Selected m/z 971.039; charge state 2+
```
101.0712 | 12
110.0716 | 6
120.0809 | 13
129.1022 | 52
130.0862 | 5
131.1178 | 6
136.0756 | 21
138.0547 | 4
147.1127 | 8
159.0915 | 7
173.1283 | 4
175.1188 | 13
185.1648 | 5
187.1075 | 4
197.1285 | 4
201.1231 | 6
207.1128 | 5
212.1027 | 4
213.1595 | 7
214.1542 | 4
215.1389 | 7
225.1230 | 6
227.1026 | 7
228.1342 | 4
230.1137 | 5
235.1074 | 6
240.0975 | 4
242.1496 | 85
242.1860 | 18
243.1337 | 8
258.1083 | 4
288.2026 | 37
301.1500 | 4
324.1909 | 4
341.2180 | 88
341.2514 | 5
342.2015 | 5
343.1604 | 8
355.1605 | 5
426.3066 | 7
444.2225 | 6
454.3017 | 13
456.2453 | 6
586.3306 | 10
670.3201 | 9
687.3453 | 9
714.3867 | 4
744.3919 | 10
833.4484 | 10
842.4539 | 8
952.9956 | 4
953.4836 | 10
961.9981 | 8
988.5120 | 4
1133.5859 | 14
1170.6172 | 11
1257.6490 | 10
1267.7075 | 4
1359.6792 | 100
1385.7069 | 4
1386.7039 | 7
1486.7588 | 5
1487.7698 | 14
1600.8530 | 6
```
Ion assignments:
175.1188 y1 +R
288.2026 y2 +L
1133.5859 y9
1359.6792 y11 +PE
1487.7698 y12 +K
744.3919 y12++
1600.8530 y13 +L
242.1496 b2 +LQ
341.2180 b3 +V
454.3017 b4 +L
225.1230 b2-NH3
324.1909 b3-NH3
214.1542 a2
426.3066 a4
185.1648 internal VL-CO
213.1595 internal VL
215.1389 internal EL-CO
227.1026 internal PE
228.1342 internal QV
242.1860 internal LK
243.1337 internal EL
341.2514 internal VLK
342.2015 internal ELV
101.0712 immonium Q
136.0756 immonium Y
Top candidate: LQVLKPEPELVYEDLR, very likely
Modifications: none | Formula: C89H145N21O27 | Monoisotopic mass: 1940.0619 Da | Bonds covered: 7 of 15 | Source protein: Polymeric immunoglobulin receptor (PIGR, P01833) | Species: Homo sapiens

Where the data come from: Source species: Homo sapiens. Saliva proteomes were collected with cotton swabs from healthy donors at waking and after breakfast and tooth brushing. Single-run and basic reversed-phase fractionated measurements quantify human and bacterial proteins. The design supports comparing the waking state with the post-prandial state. Recorded for this sample: material: saliva; clinical group: healthy; fraction: 8. MS2 fragmentation method: HCD.